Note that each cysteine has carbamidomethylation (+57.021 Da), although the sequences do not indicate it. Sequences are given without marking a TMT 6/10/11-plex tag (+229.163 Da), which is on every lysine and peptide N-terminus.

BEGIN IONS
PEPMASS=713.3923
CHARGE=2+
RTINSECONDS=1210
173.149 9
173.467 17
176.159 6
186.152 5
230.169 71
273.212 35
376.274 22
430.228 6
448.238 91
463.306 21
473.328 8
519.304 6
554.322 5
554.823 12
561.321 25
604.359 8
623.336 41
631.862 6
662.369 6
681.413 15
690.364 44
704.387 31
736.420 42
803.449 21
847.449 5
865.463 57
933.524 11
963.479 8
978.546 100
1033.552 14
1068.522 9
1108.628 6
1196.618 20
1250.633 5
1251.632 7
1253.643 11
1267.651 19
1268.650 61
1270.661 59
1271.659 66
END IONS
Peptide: W(+31.99)IEICSK, 90%
Mods: dioxidation on W1; Share of listed intensity explained: 58%; Bonds covered: 6 of 6; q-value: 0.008; Source protein: Citrate synthase (CTHT_0008530, G0S029); Neutral mass: 1424.770 Da; Order not fixed by the main ion series: none
Assigned peaks: 230.169 [intact tag] | 376.274 [y1] | 448.238 [b1] | 463.306 [y2] | 561.321 [b2] | 623.336 [y3] | 662.369 [a3] | 690.364 [b3] | 704.387 [precursor-H2O(2+)] | 736.420 [y4] | 803.449 [b4] | 847.449 [y5-H2O] | 865.463 [y5] | 963.479 [b5] | 978.546 [y6]

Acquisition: The specimen is from Thermochaetoides thermophila. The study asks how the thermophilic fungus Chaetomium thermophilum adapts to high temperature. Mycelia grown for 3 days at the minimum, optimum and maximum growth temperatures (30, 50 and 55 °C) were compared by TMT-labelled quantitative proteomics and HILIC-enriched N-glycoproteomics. The sample: strain: CGMCC 3.17990; material: mycelium; medium: CCM medium; time: 3 days growth; temperature: 30, 50 and 55 °C mixed in one TMT set; fraction: 8. Enzymatic digestion was performed using trypsin. Mass spectrometer Q Exactive Plus, fragmentation HCD.